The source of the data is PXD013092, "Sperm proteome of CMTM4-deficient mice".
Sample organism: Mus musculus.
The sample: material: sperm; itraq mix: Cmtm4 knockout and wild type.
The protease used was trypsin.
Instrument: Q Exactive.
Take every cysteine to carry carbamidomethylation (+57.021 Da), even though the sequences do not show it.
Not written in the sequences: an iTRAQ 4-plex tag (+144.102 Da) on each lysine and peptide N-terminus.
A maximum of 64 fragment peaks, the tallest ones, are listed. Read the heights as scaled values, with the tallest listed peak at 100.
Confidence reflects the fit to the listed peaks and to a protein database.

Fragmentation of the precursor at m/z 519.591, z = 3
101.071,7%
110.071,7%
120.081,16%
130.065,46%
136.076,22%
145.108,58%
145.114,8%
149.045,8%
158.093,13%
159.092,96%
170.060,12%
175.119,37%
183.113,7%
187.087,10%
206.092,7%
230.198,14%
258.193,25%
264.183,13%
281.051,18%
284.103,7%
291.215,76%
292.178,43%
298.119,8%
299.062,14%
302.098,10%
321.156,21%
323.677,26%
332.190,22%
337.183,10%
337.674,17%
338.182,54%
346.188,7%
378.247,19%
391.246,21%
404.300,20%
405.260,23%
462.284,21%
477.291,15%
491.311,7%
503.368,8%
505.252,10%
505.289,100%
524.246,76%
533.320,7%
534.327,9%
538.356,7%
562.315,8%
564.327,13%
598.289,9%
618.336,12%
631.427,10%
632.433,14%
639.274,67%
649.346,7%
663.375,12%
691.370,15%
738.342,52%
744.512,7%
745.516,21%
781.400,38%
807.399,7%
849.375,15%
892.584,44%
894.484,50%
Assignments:
* 175.12 = y1 +R
* 338.18 = y2 +Y
* 524.25 = y4 +GE
* 639.27 = y5 +D
* 738.34 = y6 +V
* 292.18 = b1 +F
* 391.25 = b2 +V
* 505.29 = b3 +N
* 691.37 = b4 +W
* 158.09 = y1-17
* 321.16 = y2-17
* 849.38 = y7-17
* 264.18 = a1
* 477.29 = a3
* 663.38 = a4
* 302.10 = int. DGE
* 101.07 = Q immonium
* 120.08 = F immonium
* 136.08 = Y immonium
* 159.09 = W immonium
* 145.11 = cleaved tag
Putative peptide: FVNWQVDGEYR
P(correct): 99%
Competing matches: none
Modified residues: only the fixed ones | Elemental formula: C69[13C]3H101N18[15N]O20 | Share of listed intensity explained: 52% | Bond coverage: 9 of 10 | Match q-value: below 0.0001 | Order not shown by the fragments: G8-E9